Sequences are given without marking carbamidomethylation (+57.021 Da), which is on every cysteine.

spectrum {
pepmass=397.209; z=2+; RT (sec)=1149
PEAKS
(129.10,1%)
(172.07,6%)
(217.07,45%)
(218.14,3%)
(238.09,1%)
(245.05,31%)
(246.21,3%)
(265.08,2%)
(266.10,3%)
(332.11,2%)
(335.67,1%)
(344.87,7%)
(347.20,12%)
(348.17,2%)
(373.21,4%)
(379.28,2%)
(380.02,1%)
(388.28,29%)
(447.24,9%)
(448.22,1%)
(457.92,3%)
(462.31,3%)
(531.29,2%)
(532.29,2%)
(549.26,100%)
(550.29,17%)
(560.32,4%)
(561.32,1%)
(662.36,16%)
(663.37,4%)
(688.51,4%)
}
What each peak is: 217.07 is a2; 245.05 is b2; 347.20 is y3; 388.28 is p-H2O 2+; 447.24 is b4; 448.22 is b4 iso1; 462.31 is y4; 531.29 is y5-H2O; 549.26 is y5; 550.29 is y5 iso1; 560.32 is b5; 561.32 is b5 iso1; 662.36 is y6; 663.37 is y6 iso1; 688.51 is b6
Interpretation: MISDLKS
Confidence in the match: 99%
Modifications: none
Molecular formula: C33H60N8O12S
Calculated mass: 792.4051 Da
Bonds covered: 6 of 6
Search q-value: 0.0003
Protein match: Protein YukE (yukE, C0SP85)
Location: 36-42
Protein's organism: Bacillus subtilis
Neutral mass: 792.403 Da
Termini: one end was not made by the enzyme

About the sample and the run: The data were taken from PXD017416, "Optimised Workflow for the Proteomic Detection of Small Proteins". Organism of origin: Bacillus subtilis subsp. subtilis str. 168. Sample details: strain: 168 trp+; material: cells (intracellular proteins); extract: Arg-C digest; method: LTQ Orbitrap Elite, CID. Fragmentation by CID. Low-resolution MS/MS; allow 0.5 m/z on fragment masses.